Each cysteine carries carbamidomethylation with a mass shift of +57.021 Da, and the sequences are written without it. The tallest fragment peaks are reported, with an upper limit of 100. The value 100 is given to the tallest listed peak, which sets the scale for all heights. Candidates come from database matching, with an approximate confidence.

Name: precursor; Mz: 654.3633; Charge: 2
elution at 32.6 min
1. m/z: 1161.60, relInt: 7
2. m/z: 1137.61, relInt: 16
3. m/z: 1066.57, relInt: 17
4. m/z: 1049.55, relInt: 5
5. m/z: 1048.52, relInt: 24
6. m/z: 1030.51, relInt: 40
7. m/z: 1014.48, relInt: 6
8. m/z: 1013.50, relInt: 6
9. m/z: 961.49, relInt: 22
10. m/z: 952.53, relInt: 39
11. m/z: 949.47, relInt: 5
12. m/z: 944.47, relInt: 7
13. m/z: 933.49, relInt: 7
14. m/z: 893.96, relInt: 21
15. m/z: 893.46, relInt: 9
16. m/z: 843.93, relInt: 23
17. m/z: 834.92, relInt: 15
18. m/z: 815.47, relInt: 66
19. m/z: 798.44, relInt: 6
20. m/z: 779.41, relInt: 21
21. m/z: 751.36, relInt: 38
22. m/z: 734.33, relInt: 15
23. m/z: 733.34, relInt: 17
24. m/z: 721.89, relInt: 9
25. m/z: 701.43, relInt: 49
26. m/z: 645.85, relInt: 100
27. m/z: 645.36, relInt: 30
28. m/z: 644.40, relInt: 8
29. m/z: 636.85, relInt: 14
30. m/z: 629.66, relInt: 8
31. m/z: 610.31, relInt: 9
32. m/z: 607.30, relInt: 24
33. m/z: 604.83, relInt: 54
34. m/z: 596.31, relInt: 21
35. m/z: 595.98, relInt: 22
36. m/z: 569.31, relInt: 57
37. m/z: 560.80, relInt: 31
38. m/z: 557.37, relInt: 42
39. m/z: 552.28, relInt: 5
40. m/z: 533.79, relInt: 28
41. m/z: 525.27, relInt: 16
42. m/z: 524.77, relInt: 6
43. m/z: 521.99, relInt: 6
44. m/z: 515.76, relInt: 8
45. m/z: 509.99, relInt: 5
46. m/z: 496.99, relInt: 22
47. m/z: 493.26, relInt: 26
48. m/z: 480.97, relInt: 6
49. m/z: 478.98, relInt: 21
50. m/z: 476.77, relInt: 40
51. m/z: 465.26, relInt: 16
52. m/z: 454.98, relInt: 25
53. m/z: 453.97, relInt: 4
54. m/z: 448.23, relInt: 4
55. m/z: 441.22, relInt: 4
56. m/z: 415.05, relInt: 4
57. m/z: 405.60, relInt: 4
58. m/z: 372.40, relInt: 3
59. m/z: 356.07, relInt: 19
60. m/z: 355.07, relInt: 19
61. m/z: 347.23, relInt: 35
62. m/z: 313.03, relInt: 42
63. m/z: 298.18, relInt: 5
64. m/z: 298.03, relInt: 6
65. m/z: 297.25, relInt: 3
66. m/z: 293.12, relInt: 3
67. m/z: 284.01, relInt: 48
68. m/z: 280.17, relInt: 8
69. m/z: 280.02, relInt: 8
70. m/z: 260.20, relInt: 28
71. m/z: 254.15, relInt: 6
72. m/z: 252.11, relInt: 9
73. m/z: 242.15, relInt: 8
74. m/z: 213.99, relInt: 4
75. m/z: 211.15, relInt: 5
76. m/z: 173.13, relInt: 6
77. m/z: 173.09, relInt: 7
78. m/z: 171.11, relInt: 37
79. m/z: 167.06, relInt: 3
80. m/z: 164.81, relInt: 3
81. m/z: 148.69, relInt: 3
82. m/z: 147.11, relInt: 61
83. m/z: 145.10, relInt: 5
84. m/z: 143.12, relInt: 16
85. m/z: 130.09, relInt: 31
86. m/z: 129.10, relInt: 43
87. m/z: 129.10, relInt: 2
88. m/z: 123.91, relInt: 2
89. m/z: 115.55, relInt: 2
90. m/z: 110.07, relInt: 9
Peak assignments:
mz,ion
110.07,immonium H
129.10,y1-H2O+
130.09,y1-NH3+
143.12,a2+
147.11,y1+
171.11,b2+
211.15,internal-PL
242.15,b3+
252.11,internal-NH
260.20,y2+
280.17,internal-SPL-H2O
298.18,internal-SPL
347.23,y3+
465.26,a5+
476.77,y9++
493.26,b5+
515.76,b11-H2O++
524.77,b11++
525.27,y10-NH3++
533.79,y10++
557.37,y5+
560.80,y11-NH3++
569.31,y11++
596.31,y12-NH3++
604.83,y12++
607.30,b6+
644.40,y6+
645.36,precursor-H2O++
645.85,precursor-NH3++
701.43,y7+
733.34,b8-H2O+
734.33,b8-NH3+
751.36,b8+
798.44,y8-NH3+
815.47,y8+
933.49,a10+
944.47,b10-NH3+
952.53,y9+
961.49,b10+
1030.51,b11-H2O+
1048.52,b11+
1049.55,y10-NH3+
1066.57,y10+
1137.61,y11+
1161.60,b12+
Likeliest peptide: VAANHNGSPLSIK 99%
Mods: none; Chemical formula: C56H94N18O18; Calculated mass: 1306.6993 Da; Bonds covered: 11 of 12; From protein: Uridine 5'-monophosphate synthase (UMPS, P11172); Position in protein: 207-219; Species: Homo sapiens

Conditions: The specimen is from Homo sapiens. Dissociation method: HCD.